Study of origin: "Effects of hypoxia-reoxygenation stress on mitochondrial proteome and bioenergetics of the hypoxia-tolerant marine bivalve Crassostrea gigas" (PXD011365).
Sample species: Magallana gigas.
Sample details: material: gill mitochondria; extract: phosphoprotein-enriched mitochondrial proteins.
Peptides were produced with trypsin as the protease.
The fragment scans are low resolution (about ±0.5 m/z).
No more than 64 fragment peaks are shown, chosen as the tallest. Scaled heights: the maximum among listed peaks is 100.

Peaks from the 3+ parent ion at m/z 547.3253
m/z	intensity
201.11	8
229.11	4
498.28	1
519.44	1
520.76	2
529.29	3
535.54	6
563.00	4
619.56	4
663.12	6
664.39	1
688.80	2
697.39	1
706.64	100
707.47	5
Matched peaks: 563.00 -> y10++, 619.56 -> y11++ +L, 663.12 -> y12++ +S, 706.64 -> y13++ +S, 229.11 -> b2 +DI, 201.11 -> a2
ID: DISSLSVLTHLLTLK, 90%
Modified residues: none
Chemical formula: C74H130N18O23
Precursor mass error: -0.9 ppm
Share of listed intensity explained: 85%
Cleavages seen: 4 of 14
Order not fixed by the main ion series: D1-I2, S6-K15